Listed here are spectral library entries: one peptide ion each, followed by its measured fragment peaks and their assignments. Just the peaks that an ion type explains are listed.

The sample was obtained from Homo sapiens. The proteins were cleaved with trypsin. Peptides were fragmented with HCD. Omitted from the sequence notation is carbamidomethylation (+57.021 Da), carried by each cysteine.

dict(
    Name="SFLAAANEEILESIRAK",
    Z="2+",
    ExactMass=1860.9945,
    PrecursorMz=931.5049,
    peaks={
    129.103: (13, "y1-H2O"),
    207.113: (41, "a2"),
    235.108: (59, "b2"),
    243.133: (8, "int. EI"),
    348.191: (54, "b3"),
    374.250: (12, "y3"),
    419.230: (31, "b4"),
    574.368: (19, "y5"),
    703.408: (15, "y6"),
    757.908: (14, "y14++"),
    814.461: (16, "y15++"),
    816.493: (38, "y7"),
    929.588: (13, "y8"),
    1058.619: (37, "y9"),
    1187.659: (17, "y10"),
    1188.665: (18, "y10 iso1"),
    1301.714: (54, "y11"),
    1372.745: (100, "y12"),
    1443.777: (62, "y13"),
    1514.814: (49, "y14")
}
)
Confidence: firm

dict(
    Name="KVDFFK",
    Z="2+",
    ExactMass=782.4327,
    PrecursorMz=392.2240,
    peaks={
    120.082: (77, "F immonium"),
    129.103: (100, "y1-H2O"),
    130.087: (43, "y1-NH3"),
    147.114: (45, "y1"),
    187.109: (1, "int. VD-CO"),
    200.177: (4, "a2"),
    210.161: (5, "b2-H2O"),
    211.145: (7, "b2-NH3"),
    215.103: (7, "int. VD"),
    228.172: (3, "b2"),
    235.109: (15, "int. DF-CO"),
    263.104: (21, "int. DF"),
    276.172: (10, "y2-H2O"),
    277.155: (2, "y2-NH3"),
    294.183: (55, "y2"),
    325.188: (4, "b3-H2O"),
    326.173: (30, "b3-NH3"),
    343.199: (6, "b3"),
    362.172: (32, "int. VDF"),
    383.712: (19, "precursor-NH3++"),
    410.173: (5, "int. DFF"),
    441.252: (49, "y3"),
    462.272: (4, "a4"),
    472.260: (2, "b4-H2O"),
    473.241: (14, "b4-NH3"),
    490.269: (6, "b4"),
    538.270: (3, "y4-H2O"),
    539.254: (5, "y4-NH3"),
    556.279: (50, "y4"),
    609.344: (6, "a5"),
    620.316: (3, "b5-NH3"),
    637.338: (5, "b5"),
    655.348: (69, "y5")
}
)
Confidence: firm

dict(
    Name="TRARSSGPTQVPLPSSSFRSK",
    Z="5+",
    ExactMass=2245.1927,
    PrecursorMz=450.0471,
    peaks={
    157.097: (4, "int. PS-CO"),
    183.149: (31, "int. PL-CO"),
    185.092: (4, "int. PS"),
    211.144: (14, "int. PL"),
    234.145: (4, "y2"),
    358.694: (18, "b7++"),
    439.230: (4, "y8-H2O++"),
    448.235: (65, "y8++"),
    457.745: (26, "b9++"),
    504.778: (7, "y9++"),
    505.275: (8, "y9++ iso1"),
    512.765: (4, "b10-H2O++"),
    521.773: (100, "b10++"),
    523.284: (7, "int. PTQVP"),
    541.621: (5, "b16+++"),
    553.303: (20, "y10++"),
    571.307: (27, "b11++"),
    624.346: (5, "y5"),
    699.352: (6, "b7-NH3"),
    711.379: (19, "y6"),
    798.411: (27, "y7"),
    877.453: (4, "y8-H2O"),
    878.440: (5, "y8-NH3"),
    895.463: (85, "y8")
}
)
Confidence: firm

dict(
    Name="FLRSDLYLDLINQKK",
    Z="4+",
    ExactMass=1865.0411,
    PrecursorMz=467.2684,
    peaks={
    120.081: (46, "F immonium"),
    129.103: (15, "y1-H2O"),
    136.076: (85, "Y immonium"),
    147.113: (14, "y1"),
    229.119: (17, "int. DL"),
    310.165: (19, "b5++"),
    372.245: (46, "y6++"),
    429.757: (51, "y7++"),
    462.769: (13, "precursor-H2O++++"),
    486.298: (100, "y8++"),
    517.312: (29, "y4"),
    535.974: (18, "y13+++"),
    567.831: (78, "y9++"),
    573.664: (49, "y14+++"),
    619.321: (59, "b5"),
    630.394: (27, "y5"),
    732.402: (64, "b6"),
    895.461: (21, "b7"),
    1123.567: (15, "b9")
}
)
Confidence: firm